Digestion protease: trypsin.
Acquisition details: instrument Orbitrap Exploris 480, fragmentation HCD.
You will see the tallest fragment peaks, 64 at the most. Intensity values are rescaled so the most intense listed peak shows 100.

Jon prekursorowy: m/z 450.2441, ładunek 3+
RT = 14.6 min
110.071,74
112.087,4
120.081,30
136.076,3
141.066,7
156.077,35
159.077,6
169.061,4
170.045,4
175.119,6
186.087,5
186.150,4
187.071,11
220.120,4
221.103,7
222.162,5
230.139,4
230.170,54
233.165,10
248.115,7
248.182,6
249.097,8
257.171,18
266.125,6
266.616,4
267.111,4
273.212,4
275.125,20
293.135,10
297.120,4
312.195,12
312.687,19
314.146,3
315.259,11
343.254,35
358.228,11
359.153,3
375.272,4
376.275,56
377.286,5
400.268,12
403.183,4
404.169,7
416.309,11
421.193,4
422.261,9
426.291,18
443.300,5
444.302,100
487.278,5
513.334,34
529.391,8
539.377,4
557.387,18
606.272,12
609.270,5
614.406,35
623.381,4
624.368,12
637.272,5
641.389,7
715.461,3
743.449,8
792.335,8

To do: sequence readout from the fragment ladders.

The precursor ion at m/z 450.2441 carries charge 3+, so its neutral mass is 1347.710 Da.

Beginning at water plus a proton (19.018), read the y ions from the C-terminus:
y1 156.077: +137.059 = H
y2 293.135: +137.058 = H
y3 421.193: +128.058 = Q
y5 606.272: +185.079 = a gap consistent with A + N, or G + Q
y 792.335: +186.063 = a gap consistent with W, or A + D, or E + G
From the last y ion to the intact peptide (MH+): 556.38 = unidentified residues

The b ladder begins at 1.007 (a proton) and is read from the N-terminus:
b1 343.254: +342.247 = L/I with the terminal +229.16
b2 444.302: +101.048 = T
b3 557.387: +113.085 = L/I
b4 614.406: +57.019 = G
b5 743.449: +129.043 = E

So far the sequence reads [+229.1629]-LTLGE[185.079]QHH, with masses in place of the unread parts. Read L as L or I.

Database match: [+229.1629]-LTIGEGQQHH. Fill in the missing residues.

GQ accounts for the 185.079 gap (calc. 185.080).
Its calculated mass is 1347.710 Da, and the precursor gives 1347.710.

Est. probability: 0.99
Fragment annotation:
immonium H 110.071
y1+ 156.077
int(GE-CO) 159.077
int(GE-H2O) 169.061
int(GQ) 186.087
int(GE) 187.071
whole tag 230.170
int(QH) 266.125
y4-NH3++ 266.616
y2-H2O+ 275.125
y2+ 293.135
int(GQQ) 314.146
a1+ 315.259
b1+ 343.254
y6-H2O++ 359.153
y3-H2O+ 403.183
y3-NH3+ 404.169
a2+ 416.309
y3+ 421.193
b2-H2O+ 426.291
b2+ 444.302
a3+ 529.391
b3-H2O+ 539.377
b3+ 557.387
y5+ 606.272
b4+ 614.406
b5+ 743.449
y7+ 792.335